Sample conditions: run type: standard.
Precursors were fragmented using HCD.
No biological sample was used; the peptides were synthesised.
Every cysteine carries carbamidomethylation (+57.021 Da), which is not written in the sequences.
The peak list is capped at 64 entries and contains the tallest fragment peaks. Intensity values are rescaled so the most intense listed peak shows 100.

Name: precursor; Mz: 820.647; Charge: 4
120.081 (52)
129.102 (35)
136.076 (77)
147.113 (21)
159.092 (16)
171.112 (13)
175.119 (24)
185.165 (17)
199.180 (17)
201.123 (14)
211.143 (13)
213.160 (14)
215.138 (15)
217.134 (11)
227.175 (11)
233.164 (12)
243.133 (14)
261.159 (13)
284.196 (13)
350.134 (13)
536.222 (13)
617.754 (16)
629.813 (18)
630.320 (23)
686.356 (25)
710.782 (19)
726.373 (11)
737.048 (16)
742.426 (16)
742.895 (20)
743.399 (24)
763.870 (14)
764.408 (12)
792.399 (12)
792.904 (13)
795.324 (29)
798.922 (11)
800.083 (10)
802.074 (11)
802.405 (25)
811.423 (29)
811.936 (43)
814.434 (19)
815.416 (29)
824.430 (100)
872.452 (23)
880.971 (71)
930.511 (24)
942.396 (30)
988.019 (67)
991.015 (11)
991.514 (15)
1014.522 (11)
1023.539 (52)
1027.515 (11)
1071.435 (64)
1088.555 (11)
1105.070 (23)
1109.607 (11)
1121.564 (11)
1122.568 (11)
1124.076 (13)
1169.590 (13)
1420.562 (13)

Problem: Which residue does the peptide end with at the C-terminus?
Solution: The residue is arginine (R).

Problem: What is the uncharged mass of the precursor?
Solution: 3278.559 Da; that is (m/z − 1.00728) times 4.

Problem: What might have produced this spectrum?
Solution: DLHENEGFEYADVLYLLHSTEKDICLR
Assignment confidence: 99%
Next best: -

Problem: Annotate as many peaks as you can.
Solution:
- y1, 175.119
- y9, 1121.564
- y10^2, 629.813
- y11^2, 686.356
- y12^2, 742.895
- y13^2, 824.430
- y14^2, 880.971
- y15^2, 930.511
- y16^2, 988.019
- y17^2, 1023.539
- y18^2, 1105.070
- y18^3, 737.048
- y19^2, 1169.590
- b7, 795.324
- b8, 942.396
- b9, 1071.435
- b9^2, 536.222
- b10^2, 617.754
- b12, 1420.562
- b12^2, 710.782
- y14-17^2, 872.452
- a2, 201.123
- internal VL-28, 185.165
- internal LL-28, 199.180
- internal VL, 213.160
- internal LL, 227.175
- internal YAD, 350.134
- immonium F, 120.081
- immonium Y, 136.076
- y10^2+i, 630.320
- y12^2+i, 743.399
- y9+i, 1122.568

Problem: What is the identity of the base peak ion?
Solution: The peak at m/z 824.430 is assigned to y13^2, which represents the last 13 residues (YLLHSTEKDICLR), charge 2+.

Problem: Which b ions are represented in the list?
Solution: b7, b8, b9, b10 and b12.